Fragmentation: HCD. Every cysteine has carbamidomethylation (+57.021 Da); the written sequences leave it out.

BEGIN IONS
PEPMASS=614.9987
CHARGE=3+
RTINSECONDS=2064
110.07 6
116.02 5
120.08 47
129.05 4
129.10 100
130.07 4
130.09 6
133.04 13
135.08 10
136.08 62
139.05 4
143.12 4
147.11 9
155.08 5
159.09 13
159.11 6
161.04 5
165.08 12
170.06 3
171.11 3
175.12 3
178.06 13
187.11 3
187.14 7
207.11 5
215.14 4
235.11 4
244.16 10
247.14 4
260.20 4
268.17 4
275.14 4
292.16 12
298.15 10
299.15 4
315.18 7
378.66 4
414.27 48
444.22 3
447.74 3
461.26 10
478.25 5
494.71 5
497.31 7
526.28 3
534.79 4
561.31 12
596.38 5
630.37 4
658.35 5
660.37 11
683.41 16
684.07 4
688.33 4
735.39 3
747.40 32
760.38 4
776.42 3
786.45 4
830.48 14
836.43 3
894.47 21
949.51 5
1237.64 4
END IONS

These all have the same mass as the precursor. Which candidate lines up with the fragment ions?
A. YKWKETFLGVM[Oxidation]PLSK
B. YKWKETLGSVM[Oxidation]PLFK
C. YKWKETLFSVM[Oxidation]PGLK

C. Looking at matched b and y ions, we get 8 for A, 10 for B and 16 for C.

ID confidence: 99%
Peak annotations: [(120.08, "immonium F"), (129.10, "y1-H2O"), (130.09, "y1-NH3"), (136.08, "immonium Y"), (143.12, "int GL-CO"), (147.11, "y1"), (155.08, "int PG"), (159.09, "immonium W"), (159.11, "y3^2+"), (171.11, "int GL"), (187.11, "int SV"), (187.14, "int TL-CO"), (207.11, "int FS-CO"), (215.14, "int TL"), (235.11, "int FS"), (260.20, "y2"), (268.17, "int PGL"), (275.14, "b2-NH3"), (292.16, "b2"), (315.18, "int KW"), (414.27, "y4"), (444.22, "int WKE"), (447.74, "y8^2+"), (478.25, "b3"), (497.31, "y5-CH4SO"), (561.31, "y5"), (596.38, "y6-CH4SO"), (660.37, "y6"), (683.41, "y7-CH4SO"), (735.39, "b5"), (747.40, "y7"), (776.42, "y13^2+"), (830.48, "y8-CH4SO"), (836.43, "b6"), (894.47, "y8"), (949.51, "b7"), (1237.64, "y11")]